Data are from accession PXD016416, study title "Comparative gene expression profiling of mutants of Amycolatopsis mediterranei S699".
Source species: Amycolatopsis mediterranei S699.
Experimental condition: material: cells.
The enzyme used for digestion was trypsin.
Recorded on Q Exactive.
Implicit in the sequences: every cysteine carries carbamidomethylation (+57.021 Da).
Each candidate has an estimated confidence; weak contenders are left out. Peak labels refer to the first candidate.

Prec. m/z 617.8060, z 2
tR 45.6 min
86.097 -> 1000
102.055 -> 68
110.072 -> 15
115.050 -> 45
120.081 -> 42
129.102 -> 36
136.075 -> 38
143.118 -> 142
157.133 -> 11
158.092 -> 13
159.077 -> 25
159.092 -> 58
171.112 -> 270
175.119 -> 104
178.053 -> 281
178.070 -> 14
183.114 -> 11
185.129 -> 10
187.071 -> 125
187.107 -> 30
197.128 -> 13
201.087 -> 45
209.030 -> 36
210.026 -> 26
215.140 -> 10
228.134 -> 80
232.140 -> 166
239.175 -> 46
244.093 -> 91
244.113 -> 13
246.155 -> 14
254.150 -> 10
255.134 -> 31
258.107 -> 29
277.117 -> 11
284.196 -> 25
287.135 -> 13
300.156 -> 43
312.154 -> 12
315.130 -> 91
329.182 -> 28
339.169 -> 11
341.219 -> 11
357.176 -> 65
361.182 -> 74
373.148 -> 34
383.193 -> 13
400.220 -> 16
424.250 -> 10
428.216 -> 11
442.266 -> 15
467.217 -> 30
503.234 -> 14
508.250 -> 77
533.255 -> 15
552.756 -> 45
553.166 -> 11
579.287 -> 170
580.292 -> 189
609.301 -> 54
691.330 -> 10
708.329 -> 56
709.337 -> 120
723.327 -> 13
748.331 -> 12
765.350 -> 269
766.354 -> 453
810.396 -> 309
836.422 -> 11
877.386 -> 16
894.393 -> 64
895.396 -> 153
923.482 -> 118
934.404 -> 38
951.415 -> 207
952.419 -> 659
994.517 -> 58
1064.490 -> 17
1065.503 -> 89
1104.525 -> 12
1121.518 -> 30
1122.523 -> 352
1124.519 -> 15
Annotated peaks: [(86.097, "imm(L/I)"), (102.055, "imm(E)"), (120.081, "imm(F)"), (143.118, "a2+"), (158.092, "y1-NH3+"), (159.077, "internal-GE-CO"), (171.112, "b2+"), (175.119, "y1+"), (187.071, "internal-GE"), (201.087, "internal-EA"), (228.134, "internal-GLG"), (232.140, "y2+"), (244.093, "internal-GEG"), (258.107, "internal-GEA"), (277.117, "internal-FE"), (284.196, "b3+"), (300.156, "internal-LGE"), (341.219, "b4+"), (357.176, "internal-GLGE"), (361.182, "y3+"), (508.250, "y4+"), (579.287, "y5+"), (708.329, "y6+"), (765.350, "y7+"), (894.393, "y8+"), (951.415, "y9+"), (1064.490, "y10+"), (1121.518, "y11+")]
Shortlist: {"IGLGEGEAFEGR": "99%"}
Modifications: none | Theoretical neutral mass: 1233.5990 Da | Mass error: -1.2 ppm | Explained intensity: 47% | Cleavages seen: 11 of 11 | Source protein: Polyribonucleotide nucleotidyltransferase (pnp, A0A9R0UBP2) | Protein positions: 309-320 | Protein's organism: Amycolatopsis mediterranei